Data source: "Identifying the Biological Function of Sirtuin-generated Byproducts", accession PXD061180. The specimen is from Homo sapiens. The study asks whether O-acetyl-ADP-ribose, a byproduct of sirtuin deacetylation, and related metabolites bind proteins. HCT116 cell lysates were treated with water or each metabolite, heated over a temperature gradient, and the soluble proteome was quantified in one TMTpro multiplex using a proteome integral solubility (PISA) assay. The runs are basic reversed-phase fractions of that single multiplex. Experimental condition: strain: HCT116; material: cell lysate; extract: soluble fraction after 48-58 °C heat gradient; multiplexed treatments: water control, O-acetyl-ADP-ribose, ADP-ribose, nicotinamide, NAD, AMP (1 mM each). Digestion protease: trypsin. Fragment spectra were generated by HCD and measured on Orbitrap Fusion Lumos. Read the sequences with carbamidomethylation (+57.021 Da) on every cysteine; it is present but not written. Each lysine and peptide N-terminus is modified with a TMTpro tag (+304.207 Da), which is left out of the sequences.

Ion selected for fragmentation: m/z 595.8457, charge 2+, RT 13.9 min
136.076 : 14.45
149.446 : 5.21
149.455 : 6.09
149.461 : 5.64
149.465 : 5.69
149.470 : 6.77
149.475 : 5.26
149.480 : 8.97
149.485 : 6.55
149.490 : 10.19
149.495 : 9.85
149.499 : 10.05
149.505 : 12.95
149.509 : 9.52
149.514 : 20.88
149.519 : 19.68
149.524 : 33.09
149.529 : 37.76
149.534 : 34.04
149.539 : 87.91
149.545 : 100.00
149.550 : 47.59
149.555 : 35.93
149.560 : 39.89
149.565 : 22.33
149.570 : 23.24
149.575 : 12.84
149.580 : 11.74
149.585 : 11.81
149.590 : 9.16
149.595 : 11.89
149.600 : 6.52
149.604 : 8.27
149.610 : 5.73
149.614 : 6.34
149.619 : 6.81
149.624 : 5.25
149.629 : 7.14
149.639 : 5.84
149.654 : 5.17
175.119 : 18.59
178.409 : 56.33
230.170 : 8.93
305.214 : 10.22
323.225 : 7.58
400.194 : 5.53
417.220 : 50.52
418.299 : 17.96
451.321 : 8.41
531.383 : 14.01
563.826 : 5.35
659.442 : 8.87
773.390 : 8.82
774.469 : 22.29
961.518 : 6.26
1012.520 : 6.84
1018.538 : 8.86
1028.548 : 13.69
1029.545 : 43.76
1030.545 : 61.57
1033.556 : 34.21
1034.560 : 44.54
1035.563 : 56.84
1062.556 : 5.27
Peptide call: LLQDNQR [0.90]
Modified residues: only the fixed ones
Matched intensity: 12%
Bonds covered: 5 of 6
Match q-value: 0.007
From protein: E3 ubiquitin-protein ligase LRSAM1 (LRSAM1, Q6UWE0)
Location: 342-348
Species: Homo sapiens
Measured neutral mass: 1189.677 Da
Residues the ladder does not order: N5-Q6
Fragment assignments:
175.119  y1
305.214  whole tag
400.194  y3-NH3
417.220  y3
418.299  b1
531.383  b2
659.442  b3
773.390  y6
774.469  b4